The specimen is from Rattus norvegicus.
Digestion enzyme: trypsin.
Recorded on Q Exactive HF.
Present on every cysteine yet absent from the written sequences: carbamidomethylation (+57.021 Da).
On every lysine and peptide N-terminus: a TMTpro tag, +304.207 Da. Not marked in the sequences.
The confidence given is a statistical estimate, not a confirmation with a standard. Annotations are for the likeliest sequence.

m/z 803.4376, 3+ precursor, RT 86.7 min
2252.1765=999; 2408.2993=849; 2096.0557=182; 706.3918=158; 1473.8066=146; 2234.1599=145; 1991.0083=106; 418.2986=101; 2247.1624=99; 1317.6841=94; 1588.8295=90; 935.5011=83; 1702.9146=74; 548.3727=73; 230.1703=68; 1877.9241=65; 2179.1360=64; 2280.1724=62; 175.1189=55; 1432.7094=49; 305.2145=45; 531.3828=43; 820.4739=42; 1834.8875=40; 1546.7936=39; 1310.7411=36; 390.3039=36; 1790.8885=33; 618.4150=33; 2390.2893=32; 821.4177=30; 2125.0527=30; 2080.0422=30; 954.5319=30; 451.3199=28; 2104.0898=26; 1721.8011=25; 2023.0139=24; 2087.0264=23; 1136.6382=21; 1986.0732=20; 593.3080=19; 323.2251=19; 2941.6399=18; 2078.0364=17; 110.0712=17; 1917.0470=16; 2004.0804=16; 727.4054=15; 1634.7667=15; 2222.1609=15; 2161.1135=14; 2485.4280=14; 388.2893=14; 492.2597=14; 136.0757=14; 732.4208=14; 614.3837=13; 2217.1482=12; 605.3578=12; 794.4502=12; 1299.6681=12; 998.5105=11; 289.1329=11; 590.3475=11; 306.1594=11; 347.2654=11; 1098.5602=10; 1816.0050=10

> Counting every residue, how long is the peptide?
Residues: 16.

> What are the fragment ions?
| m/z | ion |
|---|---|
| 175.1189 | y1 +R |
| 306.1594 | y2 +M |
| 492.2597 | y4 +SV |
| 593.3080 | y5 +T |
| 706.3918 | y6 +L |
| 821.4177 | y7 +D |
| 1310.7411 | y9 +GK |
| 1473.8066 | y10 +Y |
| 1588.8295 | y11 +D |
| 1790.8885 | y13 +SD |
| 1877.9241 | y14 +S |
| 1991.0083 | y15 +L |
| 418.2986 | b1 +I |
| 531.3828 | b2 +L |
| 618.4150 | b3 +S |
| 820.4739 | b5 +SD |
| 935.5011 | b6 +D |
| 1098.5602 | b7 +Y |
| 794.4502 | b9(2+) +GK |
| 1702.9146 | b10 +D |
| 1816.0050 | b11 +L |
| 1917.0470 | b12 +T |
| 2004.0804 | b13 +S |
| 289.1329 | y2-NH3 |
| 1986.0732 | b13-H2O |
| 2217.1482 | b15-NH3 |
| 390.3039 | a1 |
| 2408.2993 | precursor |
| 605.3578 | GKD internal |
| 136.0757 | immonium Y |
| 305.2145 | whole tag |

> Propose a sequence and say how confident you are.
ILSSDDYGKDLTSVMR - almost certain